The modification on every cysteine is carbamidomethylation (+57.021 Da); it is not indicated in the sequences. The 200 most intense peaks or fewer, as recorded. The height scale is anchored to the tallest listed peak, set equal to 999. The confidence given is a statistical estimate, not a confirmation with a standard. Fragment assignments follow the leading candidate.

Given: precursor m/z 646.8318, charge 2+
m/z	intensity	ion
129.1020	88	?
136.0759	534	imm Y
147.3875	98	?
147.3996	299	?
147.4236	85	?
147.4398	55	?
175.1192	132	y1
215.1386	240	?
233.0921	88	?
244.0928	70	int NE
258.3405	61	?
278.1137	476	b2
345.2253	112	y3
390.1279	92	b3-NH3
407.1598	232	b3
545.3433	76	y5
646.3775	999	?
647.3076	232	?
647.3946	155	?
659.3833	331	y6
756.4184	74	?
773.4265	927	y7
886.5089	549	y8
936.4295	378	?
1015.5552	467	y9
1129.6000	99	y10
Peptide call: YNELNNSIVAR, probability 0.99
PTMs: none | Molecular formula: C55H89N17O19 | Precursor mass error: -2.3 ppm | Share of listed intensity explained: 59% | Cleavages seen: 8 of 10

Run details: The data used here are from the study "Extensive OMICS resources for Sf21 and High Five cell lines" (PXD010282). Species in the dataset: Spodoptera frugiperda and Trichoplusia ni. Experimental condition: strain: High Five; material: cells; extract: tryptic peptides, high pH reversed-phase prefractionated; method: MaxQuant Andromeda peak list, HCD FTMS. The protease here was trypsin. Note that fragments of known charge are reported as if singly charged.